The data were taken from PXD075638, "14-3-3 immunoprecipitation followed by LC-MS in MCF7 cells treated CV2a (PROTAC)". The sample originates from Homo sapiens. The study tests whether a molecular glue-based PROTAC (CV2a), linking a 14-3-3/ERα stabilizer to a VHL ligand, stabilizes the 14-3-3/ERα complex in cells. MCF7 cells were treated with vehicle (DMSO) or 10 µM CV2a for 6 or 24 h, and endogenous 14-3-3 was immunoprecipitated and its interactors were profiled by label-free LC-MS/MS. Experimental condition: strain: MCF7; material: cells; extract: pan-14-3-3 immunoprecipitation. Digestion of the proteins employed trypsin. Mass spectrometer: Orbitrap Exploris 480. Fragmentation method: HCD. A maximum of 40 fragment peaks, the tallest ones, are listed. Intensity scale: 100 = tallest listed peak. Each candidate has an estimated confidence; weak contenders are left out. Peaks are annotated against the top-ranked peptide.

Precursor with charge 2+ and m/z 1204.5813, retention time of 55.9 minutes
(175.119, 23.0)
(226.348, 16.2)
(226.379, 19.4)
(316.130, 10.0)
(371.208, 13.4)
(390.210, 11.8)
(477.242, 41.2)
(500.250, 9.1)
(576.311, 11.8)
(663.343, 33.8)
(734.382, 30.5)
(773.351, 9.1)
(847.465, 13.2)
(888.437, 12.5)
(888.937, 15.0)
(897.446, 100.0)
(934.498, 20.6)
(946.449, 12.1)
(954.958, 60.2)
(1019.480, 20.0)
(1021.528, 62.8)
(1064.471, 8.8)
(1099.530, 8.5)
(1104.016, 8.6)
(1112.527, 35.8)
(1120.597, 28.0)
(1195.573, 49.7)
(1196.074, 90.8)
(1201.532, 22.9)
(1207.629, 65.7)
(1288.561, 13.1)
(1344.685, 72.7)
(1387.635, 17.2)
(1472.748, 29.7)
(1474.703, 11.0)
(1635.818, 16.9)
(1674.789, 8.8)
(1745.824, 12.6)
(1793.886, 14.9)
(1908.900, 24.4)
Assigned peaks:
y1 +R	175.119
y3 +SQ	390.210
y4 +S	477.242
y5 +V	576.311
y6 +S	663.343
y7 +A	734.382
y8 +L	847.465
y9 +S	934.498
y10 +S	1021.528
y11 +V	1120.597
y12 +S	1207.629
y13 +H	1344.685
y14 +Q	1472.748
y15 +Y	1635.818
y17 +GT	1793.886
y17^2+	897.446
y18 +N[Deamidated]	1908.900
y18^2+	954.958
y19^2+ +E	1019.480
y20^2+ +W	1112.527
b3 +ALW	371.208
b4 +E	500.250
b7 +N[Deamidated]GT	773.351
b9 +YQ	1064.471
b10 +H	1201.532
b11 +S	1288.561
b12 +V	1387.635
b15 +SSL	1674.789
b16 +A	1745.824
y17-H2O^2+	888.437
y17-NH3^2+	888.937
y18-NH3^2+	946.449
y20-NH3^2+	1104.016
precursor-H2O^2+	1195.573
precursor-NH3^2+	1196.074
internal WE	316.130
Candidate sequences:
  ALWEN[Deamidated]GTYQHSVSSLASVSSQR (99%)
Calculated mass: 2407.1404 Da; Precursor mass error: +3.2 ppm; Intensity explained: 95%; Backbone bonds with an ion: 18 of 21; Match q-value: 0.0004; Protein's organism: Homo sapiens; Order taken from the database: A1-L2, G6-T7, S20-Q21